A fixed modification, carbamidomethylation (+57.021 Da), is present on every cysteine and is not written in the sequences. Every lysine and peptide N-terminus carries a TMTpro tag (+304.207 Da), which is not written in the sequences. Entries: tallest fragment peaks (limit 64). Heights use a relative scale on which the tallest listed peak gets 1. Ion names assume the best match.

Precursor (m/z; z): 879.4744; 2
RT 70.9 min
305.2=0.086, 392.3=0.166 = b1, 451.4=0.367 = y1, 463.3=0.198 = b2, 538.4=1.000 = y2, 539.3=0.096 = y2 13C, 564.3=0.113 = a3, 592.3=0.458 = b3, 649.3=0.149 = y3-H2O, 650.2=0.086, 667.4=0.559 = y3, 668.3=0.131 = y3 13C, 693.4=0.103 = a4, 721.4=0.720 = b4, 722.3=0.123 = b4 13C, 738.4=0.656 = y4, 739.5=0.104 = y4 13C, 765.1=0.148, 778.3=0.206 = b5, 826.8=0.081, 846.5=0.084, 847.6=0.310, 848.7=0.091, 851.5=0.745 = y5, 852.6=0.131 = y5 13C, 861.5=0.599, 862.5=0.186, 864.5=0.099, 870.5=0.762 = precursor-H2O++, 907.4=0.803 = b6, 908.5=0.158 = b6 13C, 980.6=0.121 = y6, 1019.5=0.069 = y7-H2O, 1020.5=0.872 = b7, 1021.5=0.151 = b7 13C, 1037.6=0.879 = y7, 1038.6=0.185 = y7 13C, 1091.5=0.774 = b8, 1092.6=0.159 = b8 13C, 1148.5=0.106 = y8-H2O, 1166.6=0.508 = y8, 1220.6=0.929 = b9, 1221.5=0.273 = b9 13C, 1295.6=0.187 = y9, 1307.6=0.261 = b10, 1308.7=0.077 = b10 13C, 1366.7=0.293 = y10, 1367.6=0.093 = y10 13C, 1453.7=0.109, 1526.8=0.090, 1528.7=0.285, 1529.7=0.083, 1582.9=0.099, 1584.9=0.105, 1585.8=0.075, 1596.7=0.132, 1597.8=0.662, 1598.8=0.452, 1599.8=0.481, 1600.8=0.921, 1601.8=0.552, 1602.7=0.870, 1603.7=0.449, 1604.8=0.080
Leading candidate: SAEEGELAESK (very high, 99%)
PTMs: only the fixed ones
Chemical formula: C62[13C]14H126N14[15N]4O28
Calculated mass: 1756.9340 Da
Backbone bonds with an ion: 10 of 10
Order not shown by the fragments: none

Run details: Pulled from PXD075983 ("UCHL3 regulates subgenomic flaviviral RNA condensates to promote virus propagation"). The sample was taken from Homo sapiens. Recorded for this sample: strain: HEK293; material: streptavidin pulldown of cell lysate; extract: biotinylated proteins (BASU proximity labelling, streptavidin enrichment); mixed conditions: ZIKV sfRNA-BoxB or control RNA motif, Zika virus or mock infection. The sample was digested using trypsin. Setup: Q Exactive HF, CID. Fragment tolerance: 0.5 m/z.